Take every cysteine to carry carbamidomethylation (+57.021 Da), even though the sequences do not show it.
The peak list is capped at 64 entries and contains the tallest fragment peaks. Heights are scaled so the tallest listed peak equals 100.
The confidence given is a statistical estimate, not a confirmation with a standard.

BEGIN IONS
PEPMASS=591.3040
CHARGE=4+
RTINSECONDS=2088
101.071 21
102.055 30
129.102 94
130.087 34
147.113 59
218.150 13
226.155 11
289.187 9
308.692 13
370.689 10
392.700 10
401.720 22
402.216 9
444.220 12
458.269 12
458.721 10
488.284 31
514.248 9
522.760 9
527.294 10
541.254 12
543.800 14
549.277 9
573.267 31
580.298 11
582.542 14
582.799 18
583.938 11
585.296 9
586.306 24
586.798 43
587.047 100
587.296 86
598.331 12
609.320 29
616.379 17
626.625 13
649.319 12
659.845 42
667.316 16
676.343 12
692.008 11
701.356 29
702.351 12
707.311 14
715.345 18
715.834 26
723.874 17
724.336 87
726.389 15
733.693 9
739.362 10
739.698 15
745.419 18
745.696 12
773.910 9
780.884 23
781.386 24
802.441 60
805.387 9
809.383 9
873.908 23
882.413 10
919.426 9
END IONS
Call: GRTEEKTNQTMGNIGEKAQAAK (99%)
Mods: none
Monoisotopic mass: 2361.1707 Da
Precursor error: +6.9 ppm
Share of listed intensity explained: 77%
Bonds covered: 17 of 21
Precursor neutral mass: 2361.187 Da
Order taken from the database: G1-E4, T7-N8
Peak assignments:
mz,ion
101.071,immonium Q
102.055,immonium E
129.102,y1-H2O
130.087,y1-NH3
147.113,y1
218.150,y2
289.187,y3
308.692,y6^2
392.700,b7-H2O^2
401.720,y8^2
444.220,b4
458.269,y9^2
458.721,b8^2
488.284,y5
514.248,b9-NH3^2
522.760,b9^2
543.800,y11^2
573.267,b5
586.798,parent-H2O^4
587.047,parent-NH3^4
587.296,parent-NH3^4+i
609.320,y12^2
616.379,y6
649.319,b18^3
659.845,y13^2
667.316,b12^2
692.008,b19^3
701.356,b6
723.874,y14^2
724.336,b13^2
739.362,b21^3
739.698,b21^3+i
745.419,y7
780.884,b14^2
781.386,b14^2+i
802.441,y8
809.383,b15^2
873.908,b16^2

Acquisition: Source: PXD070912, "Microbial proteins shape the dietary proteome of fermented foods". The digestion used trypsin. Fragmentation: HCD; instrument: Orbitrap Exploris 480.